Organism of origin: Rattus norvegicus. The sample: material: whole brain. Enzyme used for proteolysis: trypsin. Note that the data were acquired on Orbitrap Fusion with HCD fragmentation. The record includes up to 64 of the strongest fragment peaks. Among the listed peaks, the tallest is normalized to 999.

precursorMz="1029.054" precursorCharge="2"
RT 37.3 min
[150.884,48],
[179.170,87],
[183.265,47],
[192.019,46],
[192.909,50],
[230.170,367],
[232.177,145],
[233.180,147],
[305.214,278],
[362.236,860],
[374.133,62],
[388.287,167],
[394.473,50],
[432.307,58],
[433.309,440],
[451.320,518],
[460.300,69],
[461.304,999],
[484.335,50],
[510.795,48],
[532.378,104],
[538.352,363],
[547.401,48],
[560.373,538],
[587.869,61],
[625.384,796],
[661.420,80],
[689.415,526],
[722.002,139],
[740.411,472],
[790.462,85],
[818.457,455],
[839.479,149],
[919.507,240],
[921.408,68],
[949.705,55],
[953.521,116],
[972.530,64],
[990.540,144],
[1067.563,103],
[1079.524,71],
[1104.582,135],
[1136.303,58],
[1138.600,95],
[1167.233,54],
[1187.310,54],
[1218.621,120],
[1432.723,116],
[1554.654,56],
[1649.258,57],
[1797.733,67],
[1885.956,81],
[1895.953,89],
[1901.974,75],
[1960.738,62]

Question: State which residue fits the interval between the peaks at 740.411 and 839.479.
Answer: The difference is 99.068, which corresponds to valine (V), residue mass 99.068.

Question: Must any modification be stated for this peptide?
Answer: Yes, it carries a TMTpro tag on the N-terminus and a TMTpro tag on K14.

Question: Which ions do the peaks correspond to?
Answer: 451.320 (y1 +K(tmtpro)), 538.352 (y2 +S), 625.384 (y3 +S), 740.411 (y4 +D), 839.479 (y5 +V), 953.521 (y6 +N), 1067.563 (y7 +N), 1138.600 (y8 +A), 362.236 (b1 +(tmtpro)-G), 461.304 (b2 +V), 560.373 (b3 +V), 689.415 (b4 +E), 818.457 (b5 +E), 919.507 (b6 +T), 990.540 (b7 +A), 1104.582 (b8 +N), 1218.621 (b9 +N), 1432.723 (b11 +VD), 972.530 (b7-H2O), 433.309 (a2), 532.378 (a3), 661.420 (a4), 790.462 (a5), 305.214 (whole tag)

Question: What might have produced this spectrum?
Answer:
1. (tmtpro)-GVVEETANNVDSSK(tmtpro), 0.99

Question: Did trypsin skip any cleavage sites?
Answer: Count: 0.